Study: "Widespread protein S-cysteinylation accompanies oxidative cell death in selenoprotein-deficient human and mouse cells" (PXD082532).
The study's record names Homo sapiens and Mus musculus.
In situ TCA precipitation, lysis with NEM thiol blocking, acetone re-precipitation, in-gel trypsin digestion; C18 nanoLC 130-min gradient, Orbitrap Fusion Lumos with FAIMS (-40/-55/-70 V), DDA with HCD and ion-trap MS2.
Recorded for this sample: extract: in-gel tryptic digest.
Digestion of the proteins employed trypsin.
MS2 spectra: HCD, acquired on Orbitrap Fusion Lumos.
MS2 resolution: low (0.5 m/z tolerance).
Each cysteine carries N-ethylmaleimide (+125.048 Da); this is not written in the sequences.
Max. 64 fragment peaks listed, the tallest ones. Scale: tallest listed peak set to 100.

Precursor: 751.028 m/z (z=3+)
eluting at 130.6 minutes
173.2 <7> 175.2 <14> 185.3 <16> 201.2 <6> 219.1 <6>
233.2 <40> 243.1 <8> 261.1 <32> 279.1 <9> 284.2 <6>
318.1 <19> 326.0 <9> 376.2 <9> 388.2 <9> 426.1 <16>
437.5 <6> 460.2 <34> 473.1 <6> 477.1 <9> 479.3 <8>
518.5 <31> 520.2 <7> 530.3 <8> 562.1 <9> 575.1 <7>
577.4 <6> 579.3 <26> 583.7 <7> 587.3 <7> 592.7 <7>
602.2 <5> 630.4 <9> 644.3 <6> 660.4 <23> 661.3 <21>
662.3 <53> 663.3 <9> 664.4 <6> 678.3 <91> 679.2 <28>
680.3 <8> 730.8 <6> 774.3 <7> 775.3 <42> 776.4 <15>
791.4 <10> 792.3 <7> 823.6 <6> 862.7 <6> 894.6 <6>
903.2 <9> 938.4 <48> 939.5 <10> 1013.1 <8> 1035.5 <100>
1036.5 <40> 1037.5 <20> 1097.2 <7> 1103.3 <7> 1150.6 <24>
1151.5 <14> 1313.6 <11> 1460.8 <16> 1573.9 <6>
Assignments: 175.2 [y1] | 460.2 [y4] | 575.1 [y5] | 662.3 [y6] | 775.3 [y7] | 388.2 [y7²⁺] | 1035.5 [y9] | 518.5 [y9²⁺] | 1150.6 [y10] | 1460.8 [y12] | 730.8 [y12²⁺] | 1573.9 [y13] | 261.1 [b2] | 318.1 [b3] | 579.3 [b5] | 678.3 [b6] | 791.4 [b7] | 644.3 [y6-H2O] | 243.1 [b2-H2O] | 562.1 [b5-NH3] | 660.4 [b6-H2O] | 233.2 [a2] | 938.4 [y8 or b8] | 1313.6 [y11 or b11] | 663.3 [y6 iso1] | 679.2 [b6 iso1] | 776.4 [y7 iso1] | 792.3 [b7 iso1] | 1036.5 [y9 iso1] | 1151.5 [y10 iso1]
ID: [Acetyl]-AFGFNVLFYDPYLSDGVER (possible, 55%); alternatively anything else (possible, 45%)